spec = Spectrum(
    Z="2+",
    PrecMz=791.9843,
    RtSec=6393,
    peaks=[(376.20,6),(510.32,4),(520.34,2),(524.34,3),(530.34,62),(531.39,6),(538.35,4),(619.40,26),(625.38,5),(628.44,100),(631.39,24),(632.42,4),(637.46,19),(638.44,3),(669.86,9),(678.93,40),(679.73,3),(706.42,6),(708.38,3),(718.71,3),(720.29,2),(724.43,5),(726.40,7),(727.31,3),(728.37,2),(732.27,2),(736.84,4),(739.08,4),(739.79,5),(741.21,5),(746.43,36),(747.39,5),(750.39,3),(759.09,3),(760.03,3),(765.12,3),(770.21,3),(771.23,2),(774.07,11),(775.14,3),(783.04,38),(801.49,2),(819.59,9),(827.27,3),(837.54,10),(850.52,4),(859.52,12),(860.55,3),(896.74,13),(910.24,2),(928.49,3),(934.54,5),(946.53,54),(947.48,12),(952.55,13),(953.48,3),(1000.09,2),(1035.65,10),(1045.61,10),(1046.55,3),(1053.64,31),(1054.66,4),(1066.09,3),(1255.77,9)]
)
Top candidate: ILTPLVSLDTPGK(+229.16) (0.99)
PTMs: a TMT 6/10/11-plex tag on K13 | Bonds covered: 9 of 12 | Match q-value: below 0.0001 | Protein match: Glyoxalase domain-containing protein 4 (GLOD4, Q9HC38) | Residues: 240-252
Ion assignments: y10²⁺ 628.44, y3 530.34, y7 946.53, y11²⁺ 678.93, prec-H2O²⁺ 783.04, y5 746.43, b10 1053.64, b6-H2O 619.40, y4 631.39, b6 637.46, b9 952.55, y6 859.52, y7 isotope 947.48, b10-H2O 1035.65, y8 1045.61, b8 837.54, y11-H2O²⁺ 669.86, y10 1255.77, b8-H2O 819.59, y1 376.20, y3 isotope 531.39, b7-H2O 706.42, b7 724.43, y5 isotope 747.39, b9-H2O 934.54, b10 isotope 1054.66, a5 510.32, b5 538.35, y4 isotope 632.42, y7-H2O 928.49, y6 isotope 860.55, b9 isotope 953.48, b6 isotope 638.44, y8 isotope 1046.55, b5-H2O 520.34

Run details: The sample was taken from Homo sapiens. Live SH-SY5Y cells treated with probe (5 µM) ± competitor (25 µM) 30 min; lysis, CuAAC click to biotin-azide, MeOH/CHCl3 precipitation, reduction/alkylation, streptavidin enrichment, on-bead trypsin digestion, TMT labelling, fractionation; Orbitrap Fusion Lumos. Recorded for this sample: strain: SH-SY5Y; material: cell lysate; extract: streptavidin enrichment of probe-labelled proteins. For digestion, trypsin was used. Spectra from Orbitrap Fusion Lumos, fragmentation method CID. Fragment m/z values are accurate only to about 0.5.